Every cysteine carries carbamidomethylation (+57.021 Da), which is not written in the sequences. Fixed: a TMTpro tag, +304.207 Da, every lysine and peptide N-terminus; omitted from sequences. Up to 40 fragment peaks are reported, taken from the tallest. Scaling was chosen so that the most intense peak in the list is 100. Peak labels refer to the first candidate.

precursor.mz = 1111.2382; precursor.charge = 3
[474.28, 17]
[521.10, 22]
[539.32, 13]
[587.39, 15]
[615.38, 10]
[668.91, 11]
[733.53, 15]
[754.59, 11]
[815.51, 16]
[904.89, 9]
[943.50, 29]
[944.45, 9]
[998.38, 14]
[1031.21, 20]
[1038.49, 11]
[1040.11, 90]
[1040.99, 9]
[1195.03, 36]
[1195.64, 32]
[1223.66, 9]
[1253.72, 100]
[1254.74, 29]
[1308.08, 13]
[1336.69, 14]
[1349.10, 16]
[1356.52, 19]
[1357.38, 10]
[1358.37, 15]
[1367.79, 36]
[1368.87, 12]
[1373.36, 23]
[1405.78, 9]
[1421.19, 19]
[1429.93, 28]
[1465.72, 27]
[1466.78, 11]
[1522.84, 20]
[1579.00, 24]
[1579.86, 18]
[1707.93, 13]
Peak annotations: y(4) 474.28; y(5) +L 587.39; y(7) +DI 815.51; y(8) +Q 943.50; y(11) +PNV 1253.72; y(12) +N 1367.79; y(17)^2+ 998.38; y(24)^2+ 1349.10; b(2) +SF 539.32; b(9) 1223.66; b(10) +L 1336.69; b(10)^2+ 668.91; b(11) +E 1465.72; b(12) +L 1579.00; b(13) +E 1707.93; b(16)^2+ +EQN 1040.11; b(19)^2+ +PNV 1195.03; b(22)^2+ +QDI 1373.36; b(23)^2+ +L 1429.93; b(25)^2+ +GE 1522.84; b(16)-H2O^2+ 1031.21; b(11)^2+ or b(4)-H2O 733.53; y(8) iso1 944.45; y(11) iso1 1254.74; y(12) iso1 1368.87; b(11) iso1 1466.78; b(12) iso1 1579.86
Plausible peptides:
* SFPDTGSLNLELEEQNPNVQDILGELR: 99%
Mods: only the fixed ones
Chemical formula: C138[13C]7H232N36[15N]2O51
Precursor mass error: +0.7 ppm
Matched intensity: 78%
Cleavages seen: 14 of 26
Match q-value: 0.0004
Residues whose order the peaks leave open: S1-F2, D4-N9, E14-Q15, P17-V19, D21-I22, G24-E25, L26-R27

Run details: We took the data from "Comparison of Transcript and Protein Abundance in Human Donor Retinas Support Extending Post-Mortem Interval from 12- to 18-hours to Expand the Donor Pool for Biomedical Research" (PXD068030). The sample was prepared from Homo sapiens. The study tested whether extending the post-mortem interval from 12 to 18 hours changes transcript and protein abundance in human donor retinas. Paired eyes from 7 donors were used: the right eye retina was preserved at 12 hours and the left eye at 18 hours. Proteins were measured by TMTpro 16-plex quantitative proteomics, with all samples in one multiplex split into high-pH fractions. Experimental condition: material: retina (macular punch inferior to fovea); mixed in multiplex: post-mortem interval 12 h and 18 h, 7 donors; fraction: high pH fraction 22% acetonitrile. Protease for the digest: trypsin. Which instrument and fragmentation? Orbitrap Eclipse and CID. Fragment masses are of low resolution, good to about 0.5 m/z.